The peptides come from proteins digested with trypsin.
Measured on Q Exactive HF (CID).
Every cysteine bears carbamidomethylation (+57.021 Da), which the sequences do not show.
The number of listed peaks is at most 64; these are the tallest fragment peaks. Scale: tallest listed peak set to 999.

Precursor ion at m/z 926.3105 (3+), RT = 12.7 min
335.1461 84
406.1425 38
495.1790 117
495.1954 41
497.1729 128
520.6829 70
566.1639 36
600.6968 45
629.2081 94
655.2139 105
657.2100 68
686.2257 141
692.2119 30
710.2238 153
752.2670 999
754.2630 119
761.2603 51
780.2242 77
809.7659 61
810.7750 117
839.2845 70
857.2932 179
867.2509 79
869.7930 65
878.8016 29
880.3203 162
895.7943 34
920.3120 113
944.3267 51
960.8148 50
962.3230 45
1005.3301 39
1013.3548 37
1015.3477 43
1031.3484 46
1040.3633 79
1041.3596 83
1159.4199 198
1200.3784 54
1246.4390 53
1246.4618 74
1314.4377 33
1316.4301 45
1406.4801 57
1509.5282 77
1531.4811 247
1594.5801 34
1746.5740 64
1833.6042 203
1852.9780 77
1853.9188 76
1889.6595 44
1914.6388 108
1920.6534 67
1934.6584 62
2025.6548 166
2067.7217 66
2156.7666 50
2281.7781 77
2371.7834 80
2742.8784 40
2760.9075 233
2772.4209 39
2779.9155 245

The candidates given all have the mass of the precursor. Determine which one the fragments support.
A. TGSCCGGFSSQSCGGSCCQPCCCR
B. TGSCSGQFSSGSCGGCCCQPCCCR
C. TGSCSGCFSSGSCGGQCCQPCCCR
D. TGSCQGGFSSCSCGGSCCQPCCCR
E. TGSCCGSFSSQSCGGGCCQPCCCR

TGSCCGSFSSQSCGGGCCQPCCCR (E). b and y ion matches: 13 for A, 12 for B, 21 for C, 12 for D and 30 for E.

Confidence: 0.99
Fragment assignments: 335.1461: y2, 406.1425: b4, 495.1790: y3, 520.6829: y7^2, 566.1639: b5, 600.6968: y8^2, 629.2081: y9^2, 655.2139: y4, 686.2257: y11^2, 692.2119: b7-H2O, 710.2238: b7, 752.2670: y5, 809.7659: y13^2, 839.2845: b8-H2O, 857.2932: b8, 880.3203: y6, 920.3120: precursor-H2O^3, 944.3267: b9, 960.8148: y16^2, 1013.3548: b10-H2O, 1031.3484: b10, 1040.3633: y7, 1041.3596: y7 iso1, 1159.4199: b11, 1200.3784: y8, 1246.4390: b12, 1314.4377: y10, 1406.4801: b13, 1531.4811: y12, 1746.5740: y14, 1833.6042: y15, 1920.6534: y16, 2025.6548: b19, 2067.7217: y17, 2371.7834: y20